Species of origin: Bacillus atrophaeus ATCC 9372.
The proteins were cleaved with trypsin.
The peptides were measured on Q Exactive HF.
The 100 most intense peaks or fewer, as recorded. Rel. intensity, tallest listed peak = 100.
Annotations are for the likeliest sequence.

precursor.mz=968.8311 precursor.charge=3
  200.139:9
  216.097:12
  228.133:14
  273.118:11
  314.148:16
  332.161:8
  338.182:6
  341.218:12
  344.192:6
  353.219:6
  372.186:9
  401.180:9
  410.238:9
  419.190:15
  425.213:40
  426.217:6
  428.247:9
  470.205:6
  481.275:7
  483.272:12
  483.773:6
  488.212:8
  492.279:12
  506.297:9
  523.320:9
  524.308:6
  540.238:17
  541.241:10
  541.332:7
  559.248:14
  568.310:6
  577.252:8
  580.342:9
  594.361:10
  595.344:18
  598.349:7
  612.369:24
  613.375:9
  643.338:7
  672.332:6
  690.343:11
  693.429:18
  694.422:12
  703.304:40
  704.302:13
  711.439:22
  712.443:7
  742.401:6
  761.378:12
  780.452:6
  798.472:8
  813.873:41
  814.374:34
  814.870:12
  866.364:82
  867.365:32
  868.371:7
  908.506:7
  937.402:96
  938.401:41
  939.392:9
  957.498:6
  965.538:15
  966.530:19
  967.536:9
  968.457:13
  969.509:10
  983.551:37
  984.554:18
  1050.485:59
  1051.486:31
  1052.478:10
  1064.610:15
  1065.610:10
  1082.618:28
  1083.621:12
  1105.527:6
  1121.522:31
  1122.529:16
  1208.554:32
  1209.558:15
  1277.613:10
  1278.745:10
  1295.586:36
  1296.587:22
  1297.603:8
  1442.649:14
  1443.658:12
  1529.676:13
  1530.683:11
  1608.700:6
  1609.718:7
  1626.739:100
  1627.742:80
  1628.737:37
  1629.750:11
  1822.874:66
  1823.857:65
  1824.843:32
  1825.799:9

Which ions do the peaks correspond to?
200.139 [a2] | 216.097 [int. SQ] | 228.133 [b2] | 273.118 [int. SQG] | 314.148 [int. PSF-H2O] | 332.161 [int. PSF] | 338.182 [y2] | 341.218 [b3] | 353.219 [int. GVPV] | 372.186 [int. VSQG] | 410.238 [b4-H2O] | 419.190 [int. PSFS] | 425.213 [y3] | 426.217 [y3 isotope] | 428.247 [b4] | 523.320 [b5-H2O] | 524.308 [b5-NH3] | 540.238 [y4] | 541.241 [y4 isotope] | 541.332 [b5] | 594.361 [b6-H2O] | 595.344 [b6-NH3] | 612.369 [b6] | 613.375 [b6 isotope] | 693.429 [b7-H2O] | 703.304 [y5] | 704.302 [y5 isotope] | 711.439 [b7] | 712.443 [b7 isotope] | 780.452 [b8-H2O] | 798.472 [b8] | 813.873 [y14^2] | 814.374 [y14^2 isotope] | 814.870 [y14^2 2nd isotope] | 866.364 [y6] | 867.365 [y6 isotope] | 868.371 [y6 2nd isotope] | 937.402 [y7] | 938.401 [y7 isotope] | 965.538 [b10-H2O] | 966.530 [b10-NH3] | 967.536 [b10-NH3 isotope] | 983.551 [b10] | 984.554 [b10 isotope] | 1050.485 [y8] | 1051.486 [y8 isotope] | 1064.610 [b11-H2O] | 1065.610 [b11-H2O isotope] | 1082.618 [b11] | 1083.621 [b11 isotope] | 1121.522 [y9] | 1122.529 [y9 isotope] | 1208.554 [y10] | 1209.558 [y10 isotope] | 1278.745 [b13] | 1295.586 [y11] | 1296.587 [y11 isotope] | 1442.649 [y12] | 1443.658 [y12 isotope] | 1529.676 [y13] | 1530.683 [y13 isotope] | 1609.718 [y14-NH3] | 1626.739 [y14] | 1627.742 [y14 isotope] | 1628.737 [y14 2nd isotope] | 1629.750 [y14 3rd isotope] | 1822.874 [y16]

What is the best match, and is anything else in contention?
QVISLAVSQGVPVPSFSSALAYYDSYR
Estimated probability: 99%